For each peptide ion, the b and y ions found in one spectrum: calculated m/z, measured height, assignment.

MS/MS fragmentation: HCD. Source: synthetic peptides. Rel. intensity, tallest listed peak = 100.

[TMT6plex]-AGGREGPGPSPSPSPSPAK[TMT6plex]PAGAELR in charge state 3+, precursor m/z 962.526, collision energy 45
1) 175.119(84) [y1]
2) 286.179(7) [b4 2+]
3) 288.203(97) [y2]
4) 301.207(24) [b1]
5) 350.701(3) [b5 2+]
6) 358.229(10) [b2]
7) 379.211(4) [b6 2+]
8) 415.250(12) [b3]
9) 417.246(6) [y3]
10) 456.248(14) [b8 2+]
11) 488.283(5) [y4]
12) 504.775(10) [b9 2+]
13) 535.830(3) [y8 2+]
14) 545.304(14) [y5]
15) 548.291(19) [b10 2+]
16) 571.351(21) [b4]
17) 596.817(5) [b11 2+]
18) 616.341(9) [y6]
19) 619.875(25) [y10 2+]
20) 640.333(22) [b12 2+]
21) 663.391(5) [y11 2+]
22) 688.860(4) [b13 2+]
23) 700.394(16) [b5]
24) 711.917(19) [y12 2+]
25) 713.394(100) [y7]
26) 732.376(12) [b14 2+]
27) 755.433(6) [y13 2+]
28) 757.415(12) [b6]
29) 803.959(8) [y14 2+]
30) 824.418(7) [b16 2+]
31) 854.468(7) [b7]
32) 896.002(4) [y16 2+]
33) 908.463(6) [b18 2+]
34) 911.490(16) [b8]
35) 1008.542(7) [b9]
36) 1065.081(3) [y20 2+]
37) 1070.652(12) [y8]
38) 1095.574(19) [b10]
39) 1135.618(7) [b20 2+]
40) 1141.689(12) [y9]
41) 1192.627(4) [b11]
42) 1238.742(42) [y10]
43) 1264.675(5) [y24 2+]
44) 1279.659(10) [b12]
45) 1325.774(15) [y11]
46) 1356.229(4) [b25 2+]
47) 1422.827(29) [y12]
48) 1509.859(10) [y13]
49) 1606.911(15) [y14]
50) 1693.943(3) [y15]
51) 1790.996(4) [y16]

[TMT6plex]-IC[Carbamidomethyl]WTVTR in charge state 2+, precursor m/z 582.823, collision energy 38
1) 175.119(100) [y1]
2) 276.167(12) [y2]
3) 331.685(2) [y5 2+]
4) 343.254(38) [b1]
5) 375.235(8) [y3]
6) 476.283(11) [y4]
7) 503.285(40) [b2]
8) 662.362(19) [y5]
9) 689.364(24) [b3]
10) 790.412(49) [b4]
11) 822.393(37) [y6]
12) 889.480(17) [b5]
13) 990.528(11) [b6]

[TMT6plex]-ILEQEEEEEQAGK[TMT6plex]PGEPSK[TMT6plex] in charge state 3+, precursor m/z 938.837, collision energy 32
1) 343.254(36) [b1]
2) 376.276(12) [y1]
3) 422.242(3) [y6 2+]
4) 456.338(19) [b2]
5) 463.308(3) [y2]
6) 560.361(70) [y3]
7) 585.381(22) [b3]
8) 600.871(11) [y7 2+]
9) 629.382(23) [y8 2+]
10) 664.901(17) [y9 2+]
11) 689.403(4) [y4]
12) 713.440(10) [b4]
13) 728.930(15) [y10 2+]
14) 746.425(6) [y5]
15) 793.451(11) [y11 2+]
16) 842.482(16) [b5]
17) 843.477(100) [y6]
18) 857.972(8) [y12 2+]
19) 922.494(7) [y13 2+]
20) 971.525(8) [b6]
21) 986.517(71) [b13 2+]
22) 987.015(50) [y14 2+]
23) 1035.044(1) [b14 2+]
24) 1051.536(5) [y15 2+]
25) 1063.555(2) [b15 2+]
26) 1100.567(7) [b7]
27) 1115.566(6) [y16 2+]
28) 1128.076(19) [b16 2+]
29) 1180.087(7) [y17 2+]
30) 1200.735(1) [y7]
31) 1220.118(1) [b18 2+]
32) 1229.610(7) [b8]
33) 1236.629(12) [y18 2+]
34) 1257.757(4) [y8]
35) 1358.652(6) [b9]
36) 1486.711(4) [b10]
37) 1557.748(3) [b11]
38) 1614.770(2) [b12]
39) 1972.027(1) [b13]

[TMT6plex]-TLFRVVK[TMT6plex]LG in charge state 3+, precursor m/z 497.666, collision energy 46
1) 189.123(6) [y2]
2) 331.218(67) [b1]
3) 374.239(20) [b4 2+]
4) 444.302(100) [b2]
5) 473.308(4) [b6 2+]
6) 524.347(3) [y7 2+]
7) 546.381(49) [y3]
8) 580.889(4) [y8 2+]
9) 591.370(43) [b3]
10) 645.450(34) [y4]
11) 744.518(24) [y5]
12) 747.471(4) [b4]
13) 945.608(10) [b6]

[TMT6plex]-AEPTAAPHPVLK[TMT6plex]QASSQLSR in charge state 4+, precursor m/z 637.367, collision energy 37
1) 175.119(5) [y1]
2) 301.207(2) [b1]
3) 430.250(15) [b2]
4) 502.772(11) [b8 2+]
5) 514.977(4) [y12 3+]
6) 560.663(3) [y13 3+]
7) 590.326(1) [y5]
8) 593.014(3) [y14 3+]
9) 600.357(1) [b13 3+]
10) 600.832(1) [b10 2+]
11) 617.359(6) [y9 2+]
12) 628.350(8) [b4]
13) 673.901(11) [y10 2+]
14) 677.358(4) [y6]
15) 699.387(27) [b5]
16) 706.406(1) [y18 3+]
17) 723.435(7) [y11 2+]
18) 748.395(3) [y7]
19) 770.425(48) [b6]
20) 771.962(100) [y12 2+]
21) 840.491(4) [y13 2+]
22) 876.453(3) [y8]
23) 889.018(5) [y14 2+]
24) 1004.536(2) [b8]